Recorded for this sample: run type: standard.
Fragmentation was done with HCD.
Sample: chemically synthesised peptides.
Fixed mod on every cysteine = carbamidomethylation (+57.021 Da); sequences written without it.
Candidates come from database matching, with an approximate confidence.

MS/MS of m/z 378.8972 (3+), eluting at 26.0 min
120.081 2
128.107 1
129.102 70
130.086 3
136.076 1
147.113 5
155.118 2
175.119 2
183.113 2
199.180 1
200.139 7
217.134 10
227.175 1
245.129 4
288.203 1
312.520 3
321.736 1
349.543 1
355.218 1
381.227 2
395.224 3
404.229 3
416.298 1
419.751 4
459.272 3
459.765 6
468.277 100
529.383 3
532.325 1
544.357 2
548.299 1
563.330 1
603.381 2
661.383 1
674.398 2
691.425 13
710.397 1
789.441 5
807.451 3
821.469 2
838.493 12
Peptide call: AKPFFRLQK - secure, 99%
Modified residues: none
Calculated mass: 1133.6709 Da
Matched intensity: 88%
Measured neutral mass: 1133.670 Da
Identified fragments: 120.081 = imm F, 129.102 = y1-H2O, 130.086 = y1-NH3, 147.113 = y1, 183.113 = b2-NH3, 200.139 = b2, 217.134 = PF-CO internal, 245.129 = PF internal, 312.520 = y7^3, 355.218 = y8^3, 419.751 = y6^2, 459.765 = y7-NH3^2, 468.277 = y7^2, 532.325 = y8^2, 544.357 = y4, 548.299 = PFFR internal, 661.383 = PFFRL internal, 674.398 = y5-NH3, 691.425 = y5, 789.441 = PFFRLQ internal, 821.469 = y6-NH3, 838.493 = y6